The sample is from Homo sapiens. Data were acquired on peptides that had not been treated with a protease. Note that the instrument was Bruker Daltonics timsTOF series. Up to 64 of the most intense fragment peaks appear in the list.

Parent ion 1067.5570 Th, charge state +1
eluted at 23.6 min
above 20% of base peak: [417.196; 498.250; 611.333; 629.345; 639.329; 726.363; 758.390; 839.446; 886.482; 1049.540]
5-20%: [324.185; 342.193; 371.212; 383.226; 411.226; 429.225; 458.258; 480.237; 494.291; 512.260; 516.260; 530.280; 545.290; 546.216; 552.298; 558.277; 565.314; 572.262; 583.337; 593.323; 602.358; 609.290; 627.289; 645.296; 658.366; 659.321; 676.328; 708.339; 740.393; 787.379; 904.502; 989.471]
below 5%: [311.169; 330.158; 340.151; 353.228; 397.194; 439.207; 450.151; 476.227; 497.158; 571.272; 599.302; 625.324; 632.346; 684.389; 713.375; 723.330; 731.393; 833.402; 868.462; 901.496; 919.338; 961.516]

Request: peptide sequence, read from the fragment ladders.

In neutral form, the 1+ precursor at m/z 1067.5570 has a mass of 1066.550 Da.

The y-ion series, read from the C-terminus, with a start of 19.018 (water plus a proton):
y? 439.207: +420.189 = an unresolved gap
y? 552.298: +113.091 = L/I
y? 639.329: +87.031 = S
y? 726.363: +87.034 = S
y? 839.446: +113.083 = L/I
The whole peptide (MH+) lies 228.11 above the last y ion, matching maybe D + L/I, or E + V, or M + P; order not shown

The b-ion series, read from the N-terminus, with a start of 1.007 (one proton):
b? 342.193: +341.186 = an unresolved gap
b? 429.225: +87.032 = S
b? 516.260: +87.035 = S
b? 629.345: +113.085 = L/I
b? 758.390: +129.045 = E
b? 886.482: +128.092 = K
From the final b ion to the whole peptide (MH+ minus water): 163.06 = Y

Sequence with mass gaps: [228.11]LSSLEKY. L is written for L/I.

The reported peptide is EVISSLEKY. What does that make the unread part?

228.11: EV, 228.111 by calculation
The whole peptide comes to 1066.555 Da, against 1066.550 measured.

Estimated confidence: 99%
What each peak is:
330.158,int SLE
342.193,b3
411.226,b4-H2O
417.196,int SSLE
429.225,b4
439.207,y3
458.258,int SLEK
498.250,b5-H2O
516.260,b5
552.298,y4
611.333,b6-H2O
629.345,b6
639.329,y5
708.339,y6-H2O
726.363,y6
758.390,b7
839.446,y7
868.462,b8-H2O
886.482,b8
1049.540,prec-H2O